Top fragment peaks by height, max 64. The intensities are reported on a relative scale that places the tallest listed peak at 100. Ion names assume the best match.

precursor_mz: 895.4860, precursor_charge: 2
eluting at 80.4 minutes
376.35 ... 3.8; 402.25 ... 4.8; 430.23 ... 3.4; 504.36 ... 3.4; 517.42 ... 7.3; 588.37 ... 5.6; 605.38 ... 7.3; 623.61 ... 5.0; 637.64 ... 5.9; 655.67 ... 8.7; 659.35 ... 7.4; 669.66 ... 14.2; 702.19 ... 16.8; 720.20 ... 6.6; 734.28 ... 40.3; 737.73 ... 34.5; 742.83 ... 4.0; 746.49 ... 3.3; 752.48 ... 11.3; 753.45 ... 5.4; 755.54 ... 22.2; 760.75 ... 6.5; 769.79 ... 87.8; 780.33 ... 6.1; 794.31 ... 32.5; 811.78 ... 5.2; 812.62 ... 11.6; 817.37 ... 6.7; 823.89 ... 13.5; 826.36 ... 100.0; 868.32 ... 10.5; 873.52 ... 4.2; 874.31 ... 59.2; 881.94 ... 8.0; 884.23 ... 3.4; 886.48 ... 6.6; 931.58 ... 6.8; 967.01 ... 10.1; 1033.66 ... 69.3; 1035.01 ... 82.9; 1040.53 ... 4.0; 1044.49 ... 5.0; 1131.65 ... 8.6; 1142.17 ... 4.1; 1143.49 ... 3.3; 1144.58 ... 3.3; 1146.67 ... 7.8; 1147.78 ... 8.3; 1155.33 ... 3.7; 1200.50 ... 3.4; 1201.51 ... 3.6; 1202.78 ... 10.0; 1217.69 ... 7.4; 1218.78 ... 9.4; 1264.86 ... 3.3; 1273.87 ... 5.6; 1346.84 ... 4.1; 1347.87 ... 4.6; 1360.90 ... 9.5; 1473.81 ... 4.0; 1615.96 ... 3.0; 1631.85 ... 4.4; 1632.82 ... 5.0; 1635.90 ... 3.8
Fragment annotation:
755.54	y7
1044.49	y9
1131.65	y10
1202.78	y11
1273.87	y12
637.64	y12 2+
1360.90	y13
1473.81	y14
737.73	y14 2+
430.23	b2
517.42	b3
588.37	b4
659.35	b5
746.49	b6
1615.96	b14
402.25	a2
1217.69	a10
Candidate sequences:
  [TMT6plex]-SLSAASC[Carbamidomethyl]EPLASVLR 0.99
Mass error: -1.8 ppm
Matched intensity: 17%
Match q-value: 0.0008
Source protein: Ribonuclease inhibitor (RNH1, P13489)
Protein's organism: Homo sapiens
Measured neutral mass: 1788.957 Da
Cleavage: one end was not made by the enzyme
Stretches of unproven order: C7-E8, P9-L14

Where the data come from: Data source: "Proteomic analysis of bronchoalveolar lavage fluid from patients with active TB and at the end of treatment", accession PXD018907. Taxonomy: Homo sapiens. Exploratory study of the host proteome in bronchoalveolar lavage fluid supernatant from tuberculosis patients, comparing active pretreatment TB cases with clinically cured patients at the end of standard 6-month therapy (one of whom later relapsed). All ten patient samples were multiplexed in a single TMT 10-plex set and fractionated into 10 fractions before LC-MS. The sample was digested using trypsin. Data were collected with CID fragmentation on Orbitrap Fusion Lumos. Fragment tolerance: 0.5 m/z.